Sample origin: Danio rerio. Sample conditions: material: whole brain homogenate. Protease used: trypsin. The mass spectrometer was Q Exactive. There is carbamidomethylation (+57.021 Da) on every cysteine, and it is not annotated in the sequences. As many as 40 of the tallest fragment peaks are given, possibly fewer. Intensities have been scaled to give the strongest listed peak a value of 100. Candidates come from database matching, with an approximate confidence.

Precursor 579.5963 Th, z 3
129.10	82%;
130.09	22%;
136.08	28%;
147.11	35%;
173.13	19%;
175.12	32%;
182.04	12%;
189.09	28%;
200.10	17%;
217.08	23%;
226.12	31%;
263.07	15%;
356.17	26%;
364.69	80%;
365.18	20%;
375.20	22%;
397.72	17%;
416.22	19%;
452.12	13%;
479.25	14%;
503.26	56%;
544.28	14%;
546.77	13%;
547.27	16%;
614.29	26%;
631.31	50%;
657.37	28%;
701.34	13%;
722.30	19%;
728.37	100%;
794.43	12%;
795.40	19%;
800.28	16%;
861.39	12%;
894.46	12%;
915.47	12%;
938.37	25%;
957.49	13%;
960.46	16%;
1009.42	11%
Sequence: SEYKADEDAPQQAER
Conf.: 99%
Alternative assignments: n/a
Modifications: none
Molecular formula: C71H109N21O30
Calculated monoisotopic mass: 1735.7649 Da
Explained intensity: 52%
Backbone bonds with an ion: 7 of 14
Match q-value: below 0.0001
Protein's organism: Danio rerio
Measured neutral mass: 1735.767 Da
Order not shown by the fragments: S1-E2, Y3-D8, A13-E14
Ions assigned: 728.37 y6, 364.69 y6++, 503.26 y4, 631.31 y5, 175.12 y1, 226.12 internal PQ, 136.08 imm Y, 189.09 a2, 356.17 y6-NH3++, 614.29 y5-NH3, 938.37 b8, 217.08 b2, 375.20 y3, 200.10 internal QA